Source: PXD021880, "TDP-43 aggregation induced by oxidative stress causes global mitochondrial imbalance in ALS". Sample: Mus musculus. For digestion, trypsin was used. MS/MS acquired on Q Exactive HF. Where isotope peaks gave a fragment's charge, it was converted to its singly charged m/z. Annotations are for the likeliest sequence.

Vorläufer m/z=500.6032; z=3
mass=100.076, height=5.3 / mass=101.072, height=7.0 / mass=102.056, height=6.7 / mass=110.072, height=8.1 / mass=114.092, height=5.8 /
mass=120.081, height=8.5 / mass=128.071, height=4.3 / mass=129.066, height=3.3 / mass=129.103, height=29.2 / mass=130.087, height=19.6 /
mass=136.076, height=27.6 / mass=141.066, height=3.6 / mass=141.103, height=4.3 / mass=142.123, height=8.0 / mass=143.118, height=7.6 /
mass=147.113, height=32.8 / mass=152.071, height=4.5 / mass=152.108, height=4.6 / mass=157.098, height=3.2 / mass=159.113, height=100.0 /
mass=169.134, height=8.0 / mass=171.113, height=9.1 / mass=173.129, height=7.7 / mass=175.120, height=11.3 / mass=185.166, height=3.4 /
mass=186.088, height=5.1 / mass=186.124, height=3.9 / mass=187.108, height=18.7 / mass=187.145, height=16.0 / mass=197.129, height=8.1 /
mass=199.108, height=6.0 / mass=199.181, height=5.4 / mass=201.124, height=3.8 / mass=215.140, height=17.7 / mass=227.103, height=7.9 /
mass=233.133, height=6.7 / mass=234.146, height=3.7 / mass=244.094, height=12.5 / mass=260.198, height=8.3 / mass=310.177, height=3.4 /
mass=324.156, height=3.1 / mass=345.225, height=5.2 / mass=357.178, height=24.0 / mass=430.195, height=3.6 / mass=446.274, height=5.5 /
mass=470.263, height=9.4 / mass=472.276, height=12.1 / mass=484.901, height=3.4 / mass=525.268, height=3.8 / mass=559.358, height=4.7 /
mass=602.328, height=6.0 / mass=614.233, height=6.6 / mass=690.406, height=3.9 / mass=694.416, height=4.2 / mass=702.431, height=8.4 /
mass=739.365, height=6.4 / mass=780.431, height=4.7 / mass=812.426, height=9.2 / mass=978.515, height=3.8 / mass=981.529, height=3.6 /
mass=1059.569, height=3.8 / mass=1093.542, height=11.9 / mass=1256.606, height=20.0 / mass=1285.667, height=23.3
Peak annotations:
- 147.113: y1
- 446.274: y3
- 559.358: y4
- 1059.569: y8
- 1285.667: y10
- 215.140: b2
- 129.103: y1-H2O
- 130.087: y1-NH3
- 197.129: b2-H2O
- 187.145: a2
- 470.263: EILN internal
- 614.233: PEEEE internal
- 102.056: Imm-E
Candidate sequences:
- LTPEEEEILNK(+57.02)K, probability 0.40
- other, probability 0.60